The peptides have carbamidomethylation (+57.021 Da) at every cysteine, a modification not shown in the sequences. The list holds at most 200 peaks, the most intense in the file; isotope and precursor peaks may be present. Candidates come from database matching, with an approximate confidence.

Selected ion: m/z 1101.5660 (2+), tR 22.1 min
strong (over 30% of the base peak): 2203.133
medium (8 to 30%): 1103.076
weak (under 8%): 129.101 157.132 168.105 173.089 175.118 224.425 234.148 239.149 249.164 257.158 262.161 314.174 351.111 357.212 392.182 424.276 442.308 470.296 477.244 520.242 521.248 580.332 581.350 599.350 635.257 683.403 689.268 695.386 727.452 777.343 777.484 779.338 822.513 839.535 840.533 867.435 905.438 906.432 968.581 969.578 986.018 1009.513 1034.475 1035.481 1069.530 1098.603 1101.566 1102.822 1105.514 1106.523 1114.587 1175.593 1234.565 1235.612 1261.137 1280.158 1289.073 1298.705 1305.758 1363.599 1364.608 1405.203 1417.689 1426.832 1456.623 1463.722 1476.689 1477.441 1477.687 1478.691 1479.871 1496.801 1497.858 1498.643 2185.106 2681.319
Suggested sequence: LATALQKLEEAEKAADESER
Estimated confidence: 90%
Modifications: none
Elemental formula: C92H156N26O36
Calculated monoisotopic mass: 2201.1176 Da
Precursor mass error: -0.0 ppm
Cleavages seen: 13 of 19
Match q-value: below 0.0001
Measured neutral mass: 2201.117 Da
Stretches of unproven order: L1-A2, T3-A4, Q6-K7, E17-E19
Fragment matches:
a2: 157.132
y1: 175.118
b4: 357.212
b5: 470.296
y4: 520.242
y5: 635.257
y6-NH3: 689.268
y7: 777.343
b8-NH3: 822.513
b8: 839.535
b8 13C: 840.533
y8: 905.438
b9: 968.581
b9 13C: 969.578
y18++: 1009.513
y9: 1034.475
prec++: 1101.566
y10: 1105.514
y10 13C: 1106.523
y11: 1234.565
y12: 1363.599
y12 13C: 1364.608
y13: 1476.689
y13 13C: 1477.687
y13 13C2: 1478.691

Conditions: Species listed for the study: Homo sapiens and Trypanosoma cruzi cruzi. The protein sample was treated with trypsin for digestion. Acquisition instrument: TripleTOF 6600.